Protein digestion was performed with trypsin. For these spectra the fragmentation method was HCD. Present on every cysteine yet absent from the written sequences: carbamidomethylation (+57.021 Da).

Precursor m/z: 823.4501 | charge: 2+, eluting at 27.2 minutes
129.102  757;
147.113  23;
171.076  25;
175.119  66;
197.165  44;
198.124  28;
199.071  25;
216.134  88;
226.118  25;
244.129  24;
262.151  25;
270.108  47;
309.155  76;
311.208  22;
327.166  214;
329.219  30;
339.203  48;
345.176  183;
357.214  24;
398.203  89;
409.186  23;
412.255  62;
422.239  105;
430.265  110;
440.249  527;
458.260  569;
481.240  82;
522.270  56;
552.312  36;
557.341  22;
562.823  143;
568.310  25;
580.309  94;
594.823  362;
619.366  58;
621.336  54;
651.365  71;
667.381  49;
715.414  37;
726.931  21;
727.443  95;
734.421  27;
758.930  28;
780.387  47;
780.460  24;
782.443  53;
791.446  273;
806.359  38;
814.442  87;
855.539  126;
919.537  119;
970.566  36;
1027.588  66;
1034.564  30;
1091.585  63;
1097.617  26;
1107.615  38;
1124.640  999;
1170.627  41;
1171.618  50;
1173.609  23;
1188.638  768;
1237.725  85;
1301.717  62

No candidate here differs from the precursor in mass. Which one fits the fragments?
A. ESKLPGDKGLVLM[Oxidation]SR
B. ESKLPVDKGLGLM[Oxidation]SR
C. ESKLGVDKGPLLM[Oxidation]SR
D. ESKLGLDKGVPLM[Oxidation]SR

Choose A, ESKLPGDKGLVLM[Oxidation]SR. Number of matched b and y ions: 20 for A, 17 for B, 16 for C and 17 for D.

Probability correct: 99%
Peak labels:
175.119 → y1
198.124 → internal SK-H2O
199.071 → b2-H2O
216.134 → internal SK
244.129 → internal DK
262.151 → y2
270.108 → internal PGD
311.208 → internal SKL-H2O
327.166 → b3-H2O
329.219 → internal SKL
345.176 → b3
398.203 → internal PGDK
409.186 → y3
430.265 → a4
440.249 → b4-H2O
458.260 → b4
522.270 → y4
557.341 → y5-CH4SO
562.823 → b11²⁺
568.310 → internal PGDKGL
594.823 → y11²⁺
619.366 → b12²⁺
621.336 → y5
651.365 → y12²⁺
715.414 → y13²⁺
726.931 → y14-CH4SO²⁺
727.443 → y7-CH4SO
734.421 → y6
758.930 → y14²⁺
791.446 → y7
814.442 → parent-H2O²⁺
855.539 → y8-CH4SO
919.537 → y8
970.566 → y9-CH4SO
1027.588 → y10-CH4SO
1034.564 → y9
1091.585 → y10
1124.640 → y11-CH4SO
1170.627 → y11-H2O
1171.618 → y11-NH3
1188.638 → y11
1237.725 → y12-CH4SO
1301.717 → y12